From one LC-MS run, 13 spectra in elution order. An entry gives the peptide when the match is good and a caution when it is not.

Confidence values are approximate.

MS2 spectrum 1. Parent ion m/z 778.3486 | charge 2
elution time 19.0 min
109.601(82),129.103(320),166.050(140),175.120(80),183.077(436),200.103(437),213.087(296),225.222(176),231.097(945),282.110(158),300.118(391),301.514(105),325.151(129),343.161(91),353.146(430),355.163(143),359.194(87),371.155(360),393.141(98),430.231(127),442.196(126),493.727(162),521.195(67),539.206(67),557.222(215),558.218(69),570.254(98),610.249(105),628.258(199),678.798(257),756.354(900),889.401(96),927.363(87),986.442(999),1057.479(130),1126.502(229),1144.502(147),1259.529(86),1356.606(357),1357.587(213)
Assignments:
- 231.097: y2 +PD
- 359.194: y3 +K
- 430.231: y4 +A
- 889.401: y9
- 986.442: y10 +P
- 493.727: y10^2
- 1057.479: y11 +A
- 1144.502: y12 +S
- 1259.529: y13 +D
- 1356.606: y14 +P
- 678.798: y14^2
- 200.103: b2 +AQ
- 570.254: b6
- 213.087: y2-H2O
- 1126.502: y12-H2O
- 183.077: b2-NH3
- 282.110: internal PDS-H2O
- 300.118: internal PDS
- 355.163: internal PGAE
- 371.155: internal PDSA
- 442.196: internal PGAES
- 557.222: internal PGAESD
Likeliest peptide: AQPDSAPGAESDAKPD 99%

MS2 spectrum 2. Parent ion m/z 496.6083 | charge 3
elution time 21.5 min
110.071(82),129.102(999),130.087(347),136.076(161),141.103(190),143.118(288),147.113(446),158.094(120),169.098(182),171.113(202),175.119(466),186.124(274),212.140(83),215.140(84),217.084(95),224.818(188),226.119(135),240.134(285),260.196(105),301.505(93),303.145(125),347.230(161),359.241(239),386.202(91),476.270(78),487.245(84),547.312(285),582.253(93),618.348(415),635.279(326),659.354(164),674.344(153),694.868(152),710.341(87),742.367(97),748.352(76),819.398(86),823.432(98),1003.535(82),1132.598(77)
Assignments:
- 147.113: y1 +K
- 260.196: y2 +L
- 347.230: y3 +S
- 476.270: y4 +E
- 547.312: y5 +A
- 618.348: y6 +A
- 1003.535: y10
- 1132.598: y11 +E
- 659.354: y12^2 +K(+57.02)
- 694.868: y13^2 +A
- 171.113: b2 +VA
- 742.367: b7
- 129.102: y1-H2O
- 130.087: y1-NH3
- 143.118: a2
- 386.202: internal AK(+57.02)E
Likeliest peptide: VAK(+57.02)EAADKAAESLK 70%

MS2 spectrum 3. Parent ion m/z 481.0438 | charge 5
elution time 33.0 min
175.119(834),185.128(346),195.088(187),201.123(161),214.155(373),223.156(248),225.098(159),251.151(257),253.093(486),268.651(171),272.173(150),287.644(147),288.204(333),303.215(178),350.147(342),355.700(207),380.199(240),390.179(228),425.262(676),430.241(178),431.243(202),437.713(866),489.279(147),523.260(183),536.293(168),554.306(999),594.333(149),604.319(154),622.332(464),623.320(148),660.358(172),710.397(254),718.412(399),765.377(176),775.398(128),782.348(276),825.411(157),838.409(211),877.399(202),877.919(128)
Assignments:
- 175.119: y1 +R
- 288.204: y2 +L
- 425.262: y3 +H
- 554.306: y4 +E
- 710.397: y6 +GV
- 355.700: y6^2
- 825.411: y7 +D
- 765.377: y14^2
- 185.128: b2 +AI
- 536.293: y4-H2O
- 268.651: y4-H2O^2
- 350.147: internal PDH
Likeliest peptide: AIPDHISHGTRADGFDGVEHLR via the M+1 peak 90%

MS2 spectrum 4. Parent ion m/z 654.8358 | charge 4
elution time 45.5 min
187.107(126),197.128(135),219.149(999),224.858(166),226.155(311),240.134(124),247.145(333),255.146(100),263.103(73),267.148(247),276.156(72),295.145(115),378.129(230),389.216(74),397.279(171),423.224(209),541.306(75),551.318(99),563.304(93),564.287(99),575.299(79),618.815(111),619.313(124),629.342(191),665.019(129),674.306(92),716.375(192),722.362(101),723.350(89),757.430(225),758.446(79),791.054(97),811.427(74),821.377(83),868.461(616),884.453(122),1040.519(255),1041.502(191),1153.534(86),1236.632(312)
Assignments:
- 276.156: y2 +EK
- 423.224: y3 +F
- 551.318: y4 +K
- 811.427: y6 +PY
- 868.461: y7 +G
- 1040.519: y9 +GN(+0.98)
- 1236.632: y11 +PV
- 618.815: y11^2
- 884.453: y16^2
- 665.019: y18^3 +PK
- 247.145: b2 +VF
- 219.149: a2
- 197.128: internal PV
- 226.155: internal PK
- 263.103: internal FD
- 267.148: internal FF-CO
- 295.145: internal FF
- 378.129: internal FDD
- 389.216: internal PYK
- 629.342: internal PKAFGQ
- 619.313: y11^2 13C
Likeliest peptide: VFFDDPKAFGQKPVGN(+0.98)GPYKFEK 90%

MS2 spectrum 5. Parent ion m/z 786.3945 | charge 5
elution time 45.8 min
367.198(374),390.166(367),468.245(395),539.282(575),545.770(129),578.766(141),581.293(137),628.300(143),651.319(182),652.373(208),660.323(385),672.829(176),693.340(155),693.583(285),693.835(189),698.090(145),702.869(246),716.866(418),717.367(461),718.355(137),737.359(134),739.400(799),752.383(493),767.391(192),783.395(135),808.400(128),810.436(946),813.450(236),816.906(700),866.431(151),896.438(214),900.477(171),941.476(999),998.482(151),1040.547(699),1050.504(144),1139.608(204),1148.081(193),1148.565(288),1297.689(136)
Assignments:
- 367.198: y3 +YGK
- 468.245: y4 +T
- 539.282: y5 +A
- 652.373: y6 +I
- 739.400: y7 +S
- 810.436: y8 +A
- 941.476: y9 +M
- 1040.547: y10 +V
- 1139.608: y11 +V
- 1297.689: y13 +GT
- 1148.081: y21^2
- 545.770: b10^2
- 581.293: b11^2 +A
- 660.323: b13^2 +TG
- 716.866: b14^2 +I
- 752.383: b15^2 +A
- 816.906: b16^2 +E
- 651.319: b6-NH3
- 808.400: b16-NH3^2
- 390.166: internal EPY
- 717.367: b14^2 13C
Likeliest peptide: KAYAYAVEHGATGIAEPYEVKDEHGTVVMASIATYGK via the M+1 peak 90%

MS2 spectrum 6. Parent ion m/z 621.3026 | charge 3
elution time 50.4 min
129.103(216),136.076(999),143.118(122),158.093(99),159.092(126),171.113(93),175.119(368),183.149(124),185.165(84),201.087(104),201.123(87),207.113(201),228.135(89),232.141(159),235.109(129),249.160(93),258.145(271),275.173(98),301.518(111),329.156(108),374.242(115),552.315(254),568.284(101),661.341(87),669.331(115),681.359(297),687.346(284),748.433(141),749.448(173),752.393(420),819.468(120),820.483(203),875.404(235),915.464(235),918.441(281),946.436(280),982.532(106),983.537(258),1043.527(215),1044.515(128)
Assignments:
- 175.119: y1 +R
- 552.315: y4 +TYL
- 681.359: y5 +E
- 752.393: y6 +A
- 915.464: y7 +Y
- 1043.527: y9 +GA
- 329.156: b3 +RGD
- 687.346: b7
- 875.404: b9 +MG
- 946.436: b10 +A
- 158.093: y1-NH3
- 568.284: b6-H2O
- 669.331: b7-H2O
- 143.118: internal IG-CO
- 171.113: internal IG
- 201.087: internal AE
- 207.113: internal AY-CO
- 235.109: internal AY
- 258.145: internal IGS
- 136.076: imm. Y
Likeliest peptide: RGDIGSTMGAYAETYLR via the M+1 peak 99%

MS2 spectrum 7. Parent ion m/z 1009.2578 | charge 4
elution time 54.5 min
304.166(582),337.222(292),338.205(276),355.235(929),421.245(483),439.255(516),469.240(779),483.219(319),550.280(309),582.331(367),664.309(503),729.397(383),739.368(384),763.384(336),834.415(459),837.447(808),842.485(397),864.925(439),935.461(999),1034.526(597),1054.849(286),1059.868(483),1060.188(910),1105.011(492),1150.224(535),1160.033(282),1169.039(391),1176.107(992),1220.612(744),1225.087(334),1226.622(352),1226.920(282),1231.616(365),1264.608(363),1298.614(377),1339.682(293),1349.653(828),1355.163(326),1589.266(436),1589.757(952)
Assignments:
- 664.309: y5
- 763.384: y6 +V
- 834.415: y7 +A
- 935.461: y8 +T
- 1034.526: y9 +V
- 1220.612: y10 +W
- 1349.653: y11 +E
- 739.368: y12^2 +K
- 864.925: y15^2 +GGH
- 1225.087: y21^2
- 1298.614: y22^2 +F
- 1355.163: y23^2 +L
- 1589.266: y27^2
- 1059.868: y27^3
- 355.235: b3 +QLI
- 1160.033: y20-NH3^2
- 337.222: b3-H2O
- 338.205: b3-NH3
- 439.255: b4-NH3
- 837.447: b9-H2O
- 469.240: internal PENK
- 729.397: internal PENKLF
- 1589.757: y27^2 13C
Likeliest peptide: QLITEGGGVPENKLFIQYNSDGGHKEWVTAVC(+57.02)ESIR via the M+2 peak 85%

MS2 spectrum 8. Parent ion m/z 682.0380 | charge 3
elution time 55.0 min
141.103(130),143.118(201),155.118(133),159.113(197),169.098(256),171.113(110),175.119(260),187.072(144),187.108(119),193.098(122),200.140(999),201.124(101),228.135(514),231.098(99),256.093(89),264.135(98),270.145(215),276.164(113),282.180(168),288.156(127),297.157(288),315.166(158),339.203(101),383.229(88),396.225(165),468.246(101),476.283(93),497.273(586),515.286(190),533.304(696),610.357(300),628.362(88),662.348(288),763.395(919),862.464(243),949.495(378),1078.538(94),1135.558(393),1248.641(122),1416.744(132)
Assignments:
- 175.119: y1 +R
- 276.164: y2 +T
- 476.283: y4 +TV
- 533.304: y5 +G
- 662.348: y6 +E
- 763.395: y7 +T
- 862.464: y8 +V
- 949.495: y9 +S
- 1078.538: y10 +E
- 1135.558: y11 +G
- 1248.641: y12 +L
- 1416.744: y14 +PA
- 228.135: b2 +(+57.02)-AV
- 315.166: b3 +S
- 515.286: b5 +VT
- 628.362: b6 +L
- 297.157: b3-H2O
- 396.225: b4-H2O
- 497.273: b5-H2O
- 610.357: b6-H2O
- 200.140: a2
- 141.103: internal PA-CO
- 143.118: internal LG-CO
- 159.113: internal VS-CO
- 169.098: internal PA
- 171.113: internal LG
- 187.072: internal GE
- 187.108: internal VS
- 201.124: internal VT
- 231.098: internal TE
- 270.145: internal SVT-H2O
- 282.180: internal LPA
- 288.156: internal SVT
- 339.203: internal PALG
- 383.229: internal TLPA
- 468.246: internal PALGE
Likeliest peptide: (+57.02)-AVSVTLPALGESVTEGTVTR 70%

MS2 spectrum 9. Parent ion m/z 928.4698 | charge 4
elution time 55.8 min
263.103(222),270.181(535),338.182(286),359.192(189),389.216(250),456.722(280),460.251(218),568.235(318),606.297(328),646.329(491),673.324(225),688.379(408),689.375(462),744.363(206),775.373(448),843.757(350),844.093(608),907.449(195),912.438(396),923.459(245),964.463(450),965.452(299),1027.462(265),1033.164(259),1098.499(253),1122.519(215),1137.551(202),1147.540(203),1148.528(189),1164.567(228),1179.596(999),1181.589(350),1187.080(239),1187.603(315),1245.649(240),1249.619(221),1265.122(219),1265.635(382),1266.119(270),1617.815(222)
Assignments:
- 389.216: y4
- 460.251: y5 +A
- 646.329: y6 +W
- 775.373: y7 +E
- 912.438: y8 +H
- 456.722: y8^2
- 1027.462: y9 +D
- 1098.499: y10 +A
- 606.297: y11^2 +L
- 673.324: y18^3
- 1265.122: y23^2
- 843.757: y23^3
- 270.181: b3 +LGV
- 1179.596: b11
- 923.459: prec-NH3^4
- 844.093: y23^3 13C
- 1265.635: y23^2 13C
Likeliest peptide: LGVLTQHDSLDPEATIRHEVIGDLADHEWAGNAK via the M+3 peak 90%

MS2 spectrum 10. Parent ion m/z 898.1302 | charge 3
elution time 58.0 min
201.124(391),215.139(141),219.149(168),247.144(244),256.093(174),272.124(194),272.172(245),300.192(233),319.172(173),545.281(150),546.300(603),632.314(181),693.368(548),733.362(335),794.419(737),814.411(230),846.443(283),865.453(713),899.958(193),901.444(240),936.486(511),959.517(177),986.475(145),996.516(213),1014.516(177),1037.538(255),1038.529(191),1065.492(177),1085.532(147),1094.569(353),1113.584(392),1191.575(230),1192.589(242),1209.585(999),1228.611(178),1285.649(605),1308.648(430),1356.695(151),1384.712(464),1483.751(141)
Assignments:
- 319.172: y3 +SGR
- 546.300: y6 +GGL
- 693.368: y7 +F
- 794.419: y8 +T
- 865.453: y9 +A
- 936.486: y10 +A
- 1037.538: y11 +T
- 1094.569: y12 +G
- 1209.585: y13 +N(+0.98)
- 1308.648: y14 +V
- 201.124: b2 +SL
- 300.192: b3 +V
- 814.411: b7
- 901.444: b8 +S
- 1014.516: b9 +L
- 1113.584: b10 +V
- 1228.611: b11 +D
- 1285.649: b12 +G
- 1384.712: b13 +V
- 1191.575: y13-H2O
- 996.516: b9-H2O
- 272.124: internal VDG
- 1192.589: y13-H2O 13C
Likeliest peptide: SLVYVDHSLVDGVVN(+0.98)GTAATFGGLSGR 90%

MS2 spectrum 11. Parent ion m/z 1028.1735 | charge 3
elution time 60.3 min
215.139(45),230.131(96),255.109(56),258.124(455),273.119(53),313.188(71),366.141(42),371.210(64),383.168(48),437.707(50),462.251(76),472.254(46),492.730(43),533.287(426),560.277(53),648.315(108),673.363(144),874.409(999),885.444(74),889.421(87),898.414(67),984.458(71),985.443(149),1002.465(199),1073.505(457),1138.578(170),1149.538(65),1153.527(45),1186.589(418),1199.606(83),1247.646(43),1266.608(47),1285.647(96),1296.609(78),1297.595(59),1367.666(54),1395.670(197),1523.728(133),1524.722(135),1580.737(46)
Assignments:
- 462.251: y4
- 533.287: y5 +A
- 648.315: y6 +D
- 874.409: y8 +PE
- 437.707: y8^2
- 1002.465: y9 +Q
- 1073.505: y10 +A
- 1186.589: y11 +L
- 1285.647: y12 +V
- 258.124: b2 +AW
- 371.210: b3 +I
- 472.254: b4 +T
- 1149.538: b9
- 1296.609: b10 +F
- 1395.670: b11 +V
- 1523.728: b12 +Q
- 1580.737: b13 +G
- 898.414: b15^2 +NT
- 984.458: y9-H2O
- 985.443: y9-NH3
- 492.730: y9-H2O^2
- 889.421: b15-H2O^2
- 230.131: a2
- 1367.666: a11
- 215.139: internal IT
- 255.109: internal GNT-H2O
- 273.119: internal GNT
- 313.188: internal LAQ
- 1524.722: b12 13C
Likeliest peptide: AWITDQYDRFVQGNTVLAQPEDAGMVR via the M+2 peak 99%

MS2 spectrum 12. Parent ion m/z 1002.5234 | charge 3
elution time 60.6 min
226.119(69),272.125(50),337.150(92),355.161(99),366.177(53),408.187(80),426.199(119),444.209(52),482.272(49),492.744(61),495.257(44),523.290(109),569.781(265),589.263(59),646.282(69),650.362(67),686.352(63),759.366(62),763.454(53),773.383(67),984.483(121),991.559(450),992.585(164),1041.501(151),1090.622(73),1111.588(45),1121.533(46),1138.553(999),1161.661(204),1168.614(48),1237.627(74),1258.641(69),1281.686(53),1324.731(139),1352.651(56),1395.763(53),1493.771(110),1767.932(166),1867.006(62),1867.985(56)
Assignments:
- 523.290: y5
- 686.352: y6 +Y
- 773.383: y7 +S
- 984.483: y9 +PN
- 492.744: y9^2
- 1041.501: y10 +G
- 1138.553: y11 +P
- 569.781: y11^2
- 1237.627: y12 +V
- 1352.651: y13 +D
- 272.125: b3 +EAA
- 444.209: b5 +TA
- 1258.641: b12
- 1767.932: b17
- 1867.006: b18 +V
- 1121.533: y11-NH3
- 355.161: b4-H2O
- 426.199: b5-H2O
- 589.263: b6-H2O
- 646.282: b7-H2O
- 759.366: b8-H2O
- 366.177: internal PGPN
- 482.272: internal PLRD
- 650.362: internal PLRDPA
Likeliest peptide: EAATAYGLPLRDPALLDVPGPNSYGYGVK via the M+1 peak 90%

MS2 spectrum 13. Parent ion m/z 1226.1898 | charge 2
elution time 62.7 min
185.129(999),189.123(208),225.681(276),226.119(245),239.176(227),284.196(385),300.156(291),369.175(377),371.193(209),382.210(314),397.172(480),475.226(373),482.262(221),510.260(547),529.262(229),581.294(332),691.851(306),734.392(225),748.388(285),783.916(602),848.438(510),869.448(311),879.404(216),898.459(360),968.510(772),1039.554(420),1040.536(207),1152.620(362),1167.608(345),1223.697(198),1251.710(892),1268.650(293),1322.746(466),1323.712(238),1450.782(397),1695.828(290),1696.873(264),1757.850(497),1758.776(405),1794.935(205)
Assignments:
- 189.123: y2 +AV
- 185.129: b2 +AL
- 284.196: b3 +V
- 1152.620: b12
- 1251.710: b13 +V
- 1322.746: b14 +A
- 1450.782: b15 +Q
- 1039.554: b22^2
- 226.119: internal PGA
- 300.156: internal AEV
- 371.193: internal GLAE
Likeliest peptide: ALVPGATADRTVVAQTGGLAEVAIAV via the M+1 peak 90%

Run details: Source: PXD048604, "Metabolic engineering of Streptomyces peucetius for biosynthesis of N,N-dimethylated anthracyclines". The sample was taken from Streptomyces peucetius subsp. caesius. Peptides were produced with trypsin as the protease. Mass spectrometer: Q Exactive HF. Fragmentation method: HCD.